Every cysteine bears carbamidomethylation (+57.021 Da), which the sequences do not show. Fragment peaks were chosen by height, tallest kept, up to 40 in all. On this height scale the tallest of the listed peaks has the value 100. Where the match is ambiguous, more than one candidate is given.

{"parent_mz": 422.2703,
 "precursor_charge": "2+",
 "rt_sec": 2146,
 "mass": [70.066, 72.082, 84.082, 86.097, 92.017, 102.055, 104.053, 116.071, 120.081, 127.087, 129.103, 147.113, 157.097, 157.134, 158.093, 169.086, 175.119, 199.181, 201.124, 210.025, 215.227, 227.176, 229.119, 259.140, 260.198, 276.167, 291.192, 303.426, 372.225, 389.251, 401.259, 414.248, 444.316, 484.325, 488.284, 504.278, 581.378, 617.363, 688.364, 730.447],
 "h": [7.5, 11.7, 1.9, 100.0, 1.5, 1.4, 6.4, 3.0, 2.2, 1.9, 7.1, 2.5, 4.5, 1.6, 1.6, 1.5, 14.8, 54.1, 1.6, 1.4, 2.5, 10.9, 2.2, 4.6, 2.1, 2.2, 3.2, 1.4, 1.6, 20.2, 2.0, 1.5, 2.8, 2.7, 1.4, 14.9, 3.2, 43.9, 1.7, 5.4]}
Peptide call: LILDITR
How sure: 99%
Modified residues: none | Chemical formula: C38H70N10O11 | Error: +4.1 ppm | Neutral mass: 842.526 Da | Order not shown by the fragments: none
Assignments:
86.097: imm. L/I
158.093: y1-17
175.119: y1
199.181: a2
201.124: internal-LD-28
227.176: b2
229.119: internal-LD
259.140: y2-17
276.167: y2
372.225: y3-17
389.251: y3
504.278: y4
617.363: y5
730.447: y6

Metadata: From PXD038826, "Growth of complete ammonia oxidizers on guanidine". Organism of origin: Candidatus Nitrospira inopinata. Enzyme used for proteolysis: trypsin. Fragment spectra were generated by HCD and measured on Q Exactive HF.